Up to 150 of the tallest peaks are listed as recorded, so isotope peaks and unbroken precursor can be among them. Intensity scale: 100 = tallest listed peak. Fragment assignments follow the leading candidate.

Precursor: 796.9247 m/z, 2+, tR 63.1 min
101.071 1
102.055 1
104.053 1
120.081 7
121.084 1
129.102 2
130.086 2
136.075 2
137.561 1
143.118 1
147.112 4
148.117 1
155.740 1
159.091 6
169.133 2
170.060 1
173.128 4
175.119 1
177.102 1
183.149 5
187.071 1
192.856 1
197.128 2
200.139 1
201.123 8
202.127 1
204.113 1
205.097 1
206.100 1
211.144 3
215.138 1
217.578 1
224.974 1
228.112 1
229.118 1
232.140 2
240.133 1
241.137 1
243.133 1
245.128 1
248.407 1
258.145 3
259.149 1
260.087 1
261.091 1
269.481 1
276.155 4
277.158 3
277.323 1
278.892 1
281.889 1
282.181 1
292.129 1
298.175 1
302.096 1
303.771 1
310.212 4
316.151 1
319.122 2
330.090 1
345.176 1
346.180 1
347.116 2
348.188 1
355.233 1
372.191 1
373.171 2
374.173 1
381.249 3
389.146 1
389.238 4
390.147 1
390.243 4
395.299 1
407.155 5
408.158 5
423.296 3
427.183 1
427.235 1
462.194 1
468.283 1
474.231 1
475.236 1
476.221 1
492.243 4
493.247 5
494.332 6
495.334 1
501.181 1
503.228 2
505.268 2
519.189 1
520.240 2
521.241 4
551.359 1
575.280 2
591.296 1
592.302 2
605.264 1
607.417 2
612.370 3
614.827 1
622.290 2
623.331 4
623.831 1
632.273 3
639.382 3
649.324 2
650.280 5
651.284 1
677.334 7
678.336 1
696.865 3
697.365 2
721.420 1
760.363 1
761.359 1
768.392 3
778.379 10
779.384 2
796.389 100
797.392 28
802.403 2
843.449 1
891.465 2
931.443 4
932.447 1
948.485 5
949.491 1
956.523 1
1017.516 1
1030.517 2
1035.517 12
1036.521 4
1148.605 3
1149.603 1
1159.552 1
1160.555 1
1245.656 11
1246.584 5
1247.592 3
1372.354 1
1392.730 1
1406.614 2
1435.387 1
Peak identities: 175.119 y1+ +R, 677.334 y5+, 778.379 y6+ +T, 891.465 y7+ +L, 948.485 y8+ +G, 1035.517 y9+ +S, 1148.605 y10+ +I, 1245.656 y11+ +P, 623.331 y11++, 1392.730 y12+ +F, 696.865 y12++, 201.123 b2+ +TV, 348.188 b3+ +F, 760.363 y6-H2O+, 1017.516 y9-H2O+, 427.235 b4-H2O+, 173.128 a2+, 240.133 ISG-H2O internal, 258.145 ISG internal, 298.175 PIS internal, 468.283 PISGL internal, 101.071 imm. Q, 120.081 imm. F, 136.075 imm. Y, 121.084 imm. F 13C, 202.127 b2+ 13C, 259.149 ISG internal 13C, 623.831 y11++ 13C, 678.336 y5+ 13C, 697.365 y12++ 13C, 779.384 y6+ 13C, 949.491 y8+ 13C, 1036.521 y9+ 13C, 1149.603 y10+ 13C
Proposed peptide: TVFPISGLTPYQNR (prob. 99%)
Molecular formula: C73H113N19O21; Theoretical neutral mass: 1591.8358 Da; Protein: Replication protein A subunit (LOC116306310, A0A6P8J274); Position in protein: 187-200
Likely interfering peptide: WC[Carbamidomethyl]SEVENILDDGR, charge 2, m/z 796.86; its peaks: 232.140 y2+, 347.116 b2+, 462.194 y4+, 575.280 y5+, 802.403 y7+, 931.443 y8+, 1030.517 y9+, 1159.552 y10+, 1246.584 y11+, 1406.614 y12+

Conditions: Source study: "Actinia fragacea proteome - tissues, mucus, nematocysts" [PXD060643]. Organism of origin: Actinia fragacea. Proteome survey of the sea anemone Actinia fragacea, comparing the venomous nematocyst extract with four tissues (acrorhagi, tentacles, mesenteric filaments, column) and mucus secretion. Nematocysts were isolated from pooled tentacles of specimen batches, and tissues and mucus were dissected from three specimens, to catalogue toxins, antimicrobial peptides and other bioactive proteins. Conditions of this sample: material: nematocysts; extract: SDT buffer protein extract, trypsin digest. Peptides were produced with trypsin as the protease. MS instrument: Q Exactive HF.